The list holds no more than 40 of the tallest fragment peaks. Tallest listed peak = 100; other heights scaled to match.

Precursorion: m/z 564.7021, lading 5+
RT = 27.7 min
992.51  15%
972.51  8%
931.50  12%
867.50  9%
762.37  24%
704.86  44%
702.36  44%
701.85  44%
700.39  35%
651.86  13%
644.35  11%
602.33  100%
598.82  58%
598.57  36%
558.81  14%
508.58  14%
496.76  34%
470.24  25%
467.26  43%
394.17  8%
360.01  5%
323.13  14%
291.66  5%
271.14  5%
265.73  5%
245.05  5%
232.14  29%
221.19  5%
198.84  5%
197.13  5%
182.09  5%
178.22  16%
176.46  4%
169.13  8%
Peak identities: {"y2 +GR": 232.14, "y8": 931.50, "y10(2+) +GK": 558.81, "y11(2+) +S": 602.33, "y12(2+) +V": 651.86, "y13(2+) +P": 700.39, "y13(3+)": 467.26, "b3 +QAA": 271.14, "y8-CH4SO": 867.50, "b2-H2O": 182.09, "b13-H2O(2+)": 644.35, "b14-H2O(2+)": 701.85, "internal-PV-CO": 169.13, "internal-PV": 197.13, "b14-H2O(2+) iso1": 702.36}
First choice: QAASAPPLRELGNDPVSGKPM(+15.99)VIKDGR
Chance of being right: 90%
Alternative assignments: none found
Modifications: oxidation on M21
Chemical formula: C120H203N37O39S
Precursor mass error: -0.7 ppm
Explained intensity: 53%
Bond coverage: 7 of 26
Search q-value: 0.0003
Source protein: DNA topoisomerase 1 (topA, A0R5D9)
Protein's organism: Mycolicibacterium smegmatis
Precursor neutral mass: 2818.474 Da

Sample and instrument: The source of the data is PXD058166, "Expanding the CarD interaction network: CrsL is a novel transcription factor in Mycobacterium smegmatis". The sample material stems from Mycolicibacterium smegmatis. The enzyme used for digestion was trypsin. Instrument = Orbitrap Fusion Lumos; fragmentation = HCD.